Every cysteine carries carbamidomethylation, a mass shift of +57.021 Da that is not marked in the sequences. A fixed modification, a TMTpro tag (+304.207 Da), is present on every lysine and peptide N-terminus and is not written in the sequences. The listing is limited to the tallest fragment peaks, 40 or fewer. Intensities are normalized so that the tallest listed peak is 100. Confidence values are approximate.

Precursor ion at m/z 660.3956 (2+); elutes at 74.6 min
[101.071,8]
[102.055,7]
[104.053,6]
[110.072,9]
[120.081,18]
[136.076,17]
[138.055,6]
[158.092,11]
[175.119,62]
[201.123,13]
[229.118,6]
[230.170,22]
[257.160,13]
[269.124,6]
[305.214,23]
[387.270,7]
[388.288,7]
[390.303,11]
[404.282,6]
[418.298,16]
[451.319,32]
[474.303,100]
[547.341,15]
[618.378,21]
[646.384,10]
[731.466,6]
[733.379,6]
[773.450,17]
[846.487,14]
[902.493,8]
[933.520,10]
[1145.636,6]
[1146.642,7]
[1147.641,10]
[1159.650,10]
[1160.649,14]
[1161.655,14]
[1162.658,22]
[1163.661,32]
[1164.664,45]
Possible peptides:
1) IEAIDSLVR, secure, 99%
Elemental formula: C52[13C]7H103N13[15N]2O18
Calculated mass: 1318.7781 Da
Precursor mass error: -1.1 ppm
Matched intensity: 54%
Bond coverage: 7 of 8
Observed mass: 1318.777 Da
Order taken from the database: L7-V8
Fragment matches: 474.303 -> y4, 175.119 -> y1, 305.214 -> tag ion, 618.378 -> b3, 773.450 -> y7, 418.298 -> b1, 547.341 -> b2, 846.487 -> b5, 257.160 -> y2-NH3, 201.123 -> SL internal, 158.092 -> y1-NH3, 390.303 -> a1, 933.520 -> b6, 902.493 -> y8, 102.055 -> imm E, 387.270 -> y3, 731.466 -> b4, 229.118 -> ID internal

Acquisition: The sample originates from Arabidopsis thaliana. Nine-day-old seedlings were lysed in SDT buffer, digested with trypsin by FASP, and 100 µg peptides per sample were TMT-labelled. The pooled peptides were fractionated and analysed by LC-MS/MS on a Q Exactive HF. Recorded for this sample: material: seedlings; medium: MS solid medium. Digestion of the proteins employed trypsin. Spectra from Q Exactive HF, fragmentation method HCD.